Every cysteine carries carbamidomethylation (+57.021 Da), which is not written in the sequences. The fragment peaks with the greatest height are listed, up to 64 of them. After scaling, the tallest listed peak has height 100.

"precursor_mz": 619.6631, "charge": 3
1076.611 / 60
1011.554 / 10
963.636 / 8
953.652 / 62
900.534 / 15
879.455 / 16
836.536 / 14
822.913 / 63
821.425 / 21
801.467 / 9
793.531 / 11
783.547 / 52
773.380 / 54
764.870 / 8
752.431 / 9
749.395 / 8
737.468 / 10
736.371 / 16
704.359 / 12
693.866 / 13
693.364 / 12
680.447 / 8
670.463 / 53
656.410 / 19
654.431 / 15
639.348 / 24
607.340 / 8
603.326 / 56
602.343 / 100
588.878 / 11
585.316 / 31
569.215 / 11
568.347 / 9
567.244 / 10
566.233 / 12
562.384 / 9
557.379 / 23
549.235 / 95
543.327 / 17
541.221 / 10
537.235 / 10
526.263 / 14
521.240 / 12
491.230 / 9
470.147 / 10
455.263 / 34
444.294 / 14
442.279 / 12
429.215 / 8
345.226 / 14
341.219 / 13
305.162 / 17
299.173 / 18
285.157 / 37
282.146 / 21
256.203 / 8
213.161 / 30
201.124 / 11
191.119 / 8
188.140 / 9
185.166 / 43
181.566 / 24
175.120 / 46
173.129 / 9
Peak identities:
- 175.120: y1
- 526.263: y4
- 639.348: y5
- 752.431: y6
- 1076.611: y9
- 607.340: y10(2+)
- 693.364: y12(2+)
- 773.380: y13(2+)
- 822.913: y14(2+)
- 879.455: y15(2+)
- 213.161: b2
- 764.870: y13-NH3(2+)
- 185.166: a2
- 341.219: internal NLI
- 470.147: internal CGDH
- 693.866: y12(2+)+i
Possible identities:
1) VLVCGDHPNLILYTSR, confident, 99%
Modifications: only the fixed ones
Chemical formula: C82H133N23O24S
Calculated mass: 1855.9615 Da
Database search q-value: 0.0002
Protein: Protein PAM1 (PAM1, P37304)
Location: 7-22
Taxon: Saccharomyces cerevisiae
Order taken from the database: G5-D6, P8-L10, Y13-S15

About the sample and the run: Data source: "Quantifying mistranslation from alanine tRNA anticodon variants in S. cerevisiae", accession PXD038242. In terms of species, the sample is from Saccharomyces cerevisiae. Sample conditions: material: cells; medium: medium lacking leucine and uracil. The protein sample was treated with trypsin for digestion. Fragmentation by HCD; spectra measured on Orbitrap Eclipse.